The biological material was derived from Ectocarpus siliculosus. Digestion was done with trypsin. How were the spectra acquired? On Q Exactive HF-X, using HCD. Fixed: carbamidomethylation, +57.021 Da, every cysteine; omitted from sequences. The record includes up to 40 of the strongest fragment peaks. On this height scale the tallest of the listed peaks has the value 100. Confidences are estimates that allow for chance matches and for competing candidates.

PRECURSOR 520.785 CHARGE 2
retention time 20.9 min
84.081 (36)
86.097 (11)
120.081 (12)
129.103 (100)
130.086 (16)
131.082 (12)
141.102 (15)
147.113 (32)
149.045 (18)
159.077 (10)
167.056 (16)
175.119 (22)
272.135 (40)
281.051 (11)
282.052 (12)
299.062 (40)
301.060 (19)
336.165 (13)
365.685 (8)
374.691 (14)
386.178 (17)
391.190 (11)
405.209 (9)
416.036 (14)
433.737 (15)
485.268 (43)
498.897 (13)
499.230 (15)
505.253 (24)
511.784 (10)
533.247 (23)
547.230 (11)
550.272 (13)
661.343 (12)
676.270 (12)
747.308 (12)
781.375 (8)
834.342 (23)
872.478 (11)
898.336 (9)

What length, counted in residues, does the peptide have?
It contains 9 residues.

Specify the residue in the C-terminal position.
That is lysine (K).

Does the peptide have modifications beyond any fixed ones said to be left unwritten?
No modification to report.

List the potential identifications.
1. APGHRDFIK: very strong

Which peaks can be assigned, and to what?
m/z 84.081: imm K-NH3
m/z 86.097: imm L/I
m/z 120.081: imm F
m/z 129.103: y1-H2O
m/z 130.086: y1-NH3
m/z 141.102: a2
m/z 147.113: y1
m/z 391.190: b7²⁺
m/z 485.268: y8²⁺
m/z 511.784: parent-H2O²⁺
m/z 781.375: b7
m/z 872.478: y7

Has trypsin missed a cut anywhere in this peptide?
The number of missed sites is 1: after R5.

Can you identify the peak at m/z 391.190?
m/z 391.190, ion b7²⁺, the first 7 residues (APGHRDF), charge 2+.

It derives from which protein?
Elongation factor 1-alpha (EEF1A2, D7FZS6), residues 92 to 100.

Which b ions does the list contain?
b7.